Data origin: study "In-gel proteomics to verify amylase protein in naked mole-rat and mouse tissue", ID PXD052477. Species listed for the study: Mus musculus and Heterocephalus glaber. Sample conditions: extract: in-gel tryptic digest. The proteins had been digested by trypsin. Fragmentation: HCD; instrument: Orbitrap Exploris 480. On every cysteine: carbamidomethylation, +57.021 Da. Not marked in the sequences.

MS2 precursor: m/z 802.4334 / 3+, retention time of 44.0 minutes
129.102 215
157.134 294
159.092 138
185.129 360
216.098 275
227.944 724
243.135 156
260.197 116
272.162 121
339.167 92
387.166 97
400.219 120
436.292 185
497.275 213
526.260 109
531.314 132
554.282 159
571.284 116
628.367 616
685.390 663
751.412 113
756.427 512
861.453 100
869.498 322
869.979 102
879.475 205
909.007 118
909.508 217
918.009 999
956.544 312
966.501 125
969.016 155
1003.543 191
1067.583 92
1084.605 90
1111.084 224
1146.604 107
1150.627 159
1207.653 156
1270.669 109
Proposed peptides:
- LASQGNPPLKEWQSLAGPPSSKL, probability 0.99
Modified residues: none; Molecular formula: C108H173N29O33; Backbone bonds with an ion: 13 of 22; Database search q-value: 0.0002; Residues the ladder does not order: G5-N6, P7-E11, S14-L15, P19-S21, K22-L23
Ion assignments:
m/z 260.197: y2
m/z 531.314: y5
m/z 628.367: y6
m/z 685.390: y7
m/z 756.427: y8
m/z 956.544: y10
m/z 1084.605: y11
m/z 1270.669: y12
m/z 918.009: y17++
m/z 1003.543: y19++
m/z 1111.084: y21++
m/z 1146.604: y22++
m/z 185.129: b2
m/z 272.162: b3
m/z 400.219: b4
m/z 571.284: b6
m/z 909.007: y17-H2O++
m/z 861.453: b9-NH3
m/z 157.134: a2
m/z 216.098: SQ internal
m/z 339.167: GPPS internal
m/z 387.166: SQGN internal
m/z 436.292: PPLK internal
m/z 497.275: PPSSK internal
m/z 751.412: PPLKEW internal
m/z 159.092: imm W
m/z 909.508: y17-H2O++ iso1